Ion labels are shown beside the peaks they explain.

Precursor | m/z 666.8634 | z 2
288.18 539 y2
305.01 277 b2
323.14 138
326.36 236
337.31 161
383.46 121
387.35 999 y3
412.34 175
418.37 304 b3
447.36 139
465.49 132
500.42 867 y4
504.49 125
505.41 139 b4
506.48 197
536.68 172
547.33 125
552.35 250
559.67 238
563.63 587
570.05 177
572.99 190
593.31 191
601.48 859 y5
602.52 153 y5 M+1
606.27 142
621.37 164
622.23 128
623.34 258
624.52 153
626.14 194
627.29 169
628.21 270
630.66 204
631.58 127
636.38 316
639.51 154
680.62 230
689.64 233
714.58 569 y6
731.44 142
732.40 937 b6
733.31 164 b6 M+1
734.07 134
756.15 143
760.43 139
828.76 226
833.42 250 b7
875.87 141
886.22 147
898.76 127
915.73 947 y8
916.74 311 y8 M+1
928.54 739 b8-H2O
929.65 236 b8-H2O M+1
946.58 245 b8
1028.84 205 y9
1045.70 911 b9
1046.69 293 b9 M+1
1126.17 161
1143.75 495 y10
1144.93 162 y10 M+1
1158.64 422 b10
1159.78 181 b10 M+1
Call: (ac)-M(ox)DLSNLTLVLR
Chance of being right: 0.99
Modifications: acetylation on the N-terminus and oxidation on M1; Formula: C57H101N15O19S; Theoretical neutral mass: 1331.7119 Da; Precursor mass error: +0.3 ppm; Share of listed intensity explained: 60%; Cleavages seen: 10 of 10; Measured neutral mass: 1331.712 Da; Residues the ladder does not order: none

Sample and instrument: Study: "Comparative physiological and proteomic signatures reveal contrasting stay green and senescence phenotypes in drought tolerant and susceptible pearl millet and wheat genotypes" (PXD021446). Species listed for the study: Triticum aestivum and [Pennisetum] glaucum subsp. monodii. Sample conditions: extract: total protein, SDS-PAGE pre-fractionated, in-gel tryptic digest. The digest was prepared with trypsin. Recorded with CID fragmentation (instrument: LTQ Orbitrap Elite). The fragment scans are low resolution (about ±0.5 m/z).